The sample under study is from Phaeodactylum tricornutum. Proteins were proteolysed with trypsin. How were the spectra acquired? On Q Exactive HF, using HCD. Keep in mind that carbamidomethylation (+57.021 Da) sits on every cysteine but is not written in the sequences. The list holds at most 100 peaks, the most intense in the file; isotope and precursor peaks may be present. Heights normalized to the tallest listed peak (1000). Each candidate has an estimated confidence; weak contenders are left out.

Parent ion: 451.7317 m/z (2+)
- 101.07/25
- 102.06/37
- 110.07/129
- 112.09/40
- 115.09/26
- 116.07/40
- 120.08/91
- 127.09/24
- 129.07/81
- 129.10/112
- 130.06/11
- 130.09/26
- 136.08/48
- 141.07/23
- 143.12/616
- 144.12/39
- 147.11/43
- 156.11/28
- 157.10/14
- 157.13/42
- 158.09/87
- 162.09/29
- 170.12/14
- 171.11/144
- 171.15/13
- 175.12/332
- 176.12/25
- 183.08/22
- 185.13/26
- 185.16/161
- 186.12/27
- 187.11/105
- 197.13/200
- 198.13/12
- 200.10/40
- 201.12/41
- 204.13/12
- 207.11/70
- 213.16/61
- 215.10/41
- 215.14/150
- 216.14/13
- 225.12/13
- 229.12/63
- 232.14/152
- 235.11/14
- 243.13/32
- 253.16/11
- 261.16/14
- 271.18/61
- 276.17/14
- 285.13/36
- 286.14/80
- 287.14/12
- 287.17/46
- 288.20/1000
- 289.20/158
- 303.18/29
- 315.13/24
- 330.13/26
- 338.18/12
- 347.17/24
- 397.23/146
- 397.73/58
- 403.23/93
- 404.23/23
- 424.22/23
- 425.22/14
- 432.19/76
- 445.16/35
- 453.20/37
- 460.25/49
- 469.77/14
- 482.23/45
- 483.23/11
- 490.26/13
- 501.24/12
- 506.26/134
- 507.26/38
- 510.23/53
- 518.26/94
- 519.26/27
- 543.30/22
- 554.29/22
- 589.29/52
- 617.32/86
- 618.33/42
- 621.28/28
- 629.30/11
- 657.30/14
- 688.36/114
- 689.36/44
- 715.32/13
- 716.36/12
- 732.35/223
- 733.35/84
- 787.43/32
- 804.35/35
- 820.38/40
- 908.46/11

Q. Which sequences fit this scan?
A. GLDVDDIR (confidence 0.99)

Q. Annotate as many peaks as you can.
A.
288.20 y2
143.12 a2
175.12 y1
732.35 y6
289.20 y2 13C
171.11 b2
187.11 int(DV-CO)
518.26 y4
403.23 y3
158.09 y1-NH3
617.32 y5
733.35 y6 13C
286.14 b3
229.12 int(LD)
271.18 y2-NH3
618.33 y5 13C
215.10 int(DV)
201.12 int(LD-CO)
112.09 R-NH3 immonium
144.12 a2 13C
445.16 int(DVDD)
519.26 y4 13C
176.12 y1 13C
404.23 y3 13C
715.32 y6-NH3
287.14 b3 13C